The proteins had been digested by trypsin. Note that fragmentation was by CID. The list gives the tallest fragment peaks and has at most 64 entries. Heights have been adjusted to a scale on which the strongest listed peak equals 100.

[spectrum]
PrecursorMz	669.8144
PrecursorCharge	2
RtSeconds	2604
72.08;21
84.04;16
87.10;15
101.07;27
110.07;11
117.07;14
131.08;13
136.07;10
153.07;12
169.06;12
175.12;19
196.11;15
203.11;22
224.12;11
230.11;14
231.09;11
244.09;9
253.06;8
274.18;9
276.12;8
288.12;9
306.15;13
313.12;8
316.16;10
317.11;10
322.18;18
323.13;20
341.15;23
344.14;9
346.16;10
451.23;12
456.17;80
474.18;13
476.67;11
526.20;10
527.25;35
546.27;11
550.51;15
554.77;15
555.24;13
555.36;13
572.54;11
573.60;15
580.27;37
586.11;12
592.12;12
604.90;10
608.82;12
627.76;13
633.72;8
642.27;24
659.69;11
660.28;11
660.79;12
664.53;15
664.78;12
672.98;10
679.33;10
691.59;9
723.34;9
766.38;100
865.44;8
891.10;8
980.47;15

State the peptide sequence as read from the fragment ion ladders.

A neutral mass of 1337.614 Da follows from the precursor at m/z 669.8144 with charge 2+.

Stepping through the y ions from the C-terminus, beginning from water plus a proton (19.018):
y1 175.12: +156.10 = R
y2 322.18: +147.06 = F
y3 451.23: +129.05 = E
y4 580.27: +129.04 = E
y5 679.33: +99.06 = V
y6 766.38: +87.05 = S
y7 865.44: +99.06 = V
y8 980.47: +115.03 = D
From the final y ion to the full peptide (MH+): 358.15 = an unresolved gap

Here is the b series, read from the N-terminus and starting from a proton (1.007):
b2 231.09: +230.08 = a gap that could be E + T
b4 474.18: +243.09 = a gap that could be D + Q, or E + N, or G + W
b6 660.28: +186.10 = a gap that could be S + V

Joining the ladders at b 231.09 and y 980.47: 128.07 = Q

That gives (230.08 Da)QDVSVEEFR; these steps do not settle the rest.

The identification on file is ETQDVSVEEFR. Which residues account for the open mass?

230.08 Da is ET, whose residues add up to 230.090.
Peptide mass: 1337.610 Da (calculated).

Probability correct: 0.99
Peak annotations: 766.38 (y6+), 456.17 (b4-H2O+), 580.27 (y4+), 642.27 (b6-H2O+), 341.15 (b3-H2O+), 203.11 (a2+), 72.08 (imm(V)), 175.12 (y1+), 322.18 (y2+), 554.77 (y9++), 980.47 (y8+), 230.11 (internal TQ), 474.18 (b4+), 555.24 (b5-H2O+), 451.23 (y3+), 660.28 (b6+), 231.09 (b2+), 679.33 (y5+), 244.09 (internal QD), 865.44 (y7+)